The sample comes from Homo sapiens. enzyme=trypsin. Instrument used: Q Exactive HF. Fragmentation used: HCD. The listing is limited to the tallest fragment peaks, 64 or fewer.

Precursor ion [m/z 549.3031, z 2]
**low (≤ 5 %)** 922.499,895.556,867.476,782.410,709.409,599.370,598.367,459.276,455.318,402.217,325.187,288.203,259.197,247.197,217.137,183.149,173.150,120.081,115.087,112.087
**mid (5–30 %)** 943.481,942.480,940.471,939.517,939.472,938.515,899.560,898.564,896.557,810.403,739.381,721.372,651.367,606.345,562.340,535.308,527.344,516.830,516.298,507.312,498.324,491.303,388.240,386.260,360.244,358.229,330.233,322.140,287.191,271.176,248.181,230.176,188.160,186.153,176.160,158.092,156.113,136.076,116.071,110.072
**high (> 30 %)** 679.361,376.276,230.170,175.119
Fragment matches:
ion	m/z
y(1)	175.119
y(2)	288.203
b(1)	358.229
b(2)	459.276
b(3)	516.298
b(4)	679.361
b(5)	810.403
y(1)-NH3	158.092
y(2)-NH3	271.176
y(3)-NH3	402.217
a(1)	330.233
a(4)	651.367
a(5)	782.410
TGY internal	322.140
imm. R-NH3	112.087
imm. Y	136.076
tag ion	230.170
Suggested sequence: [TMT6plex]-QTGYMLR 99%
Modifications: a TMT 6/10/11-plex tag on the N-terminus
Elemental formula: C45[13C]4H81N12[15N]O13S
Cleavages seen: 6 of 6
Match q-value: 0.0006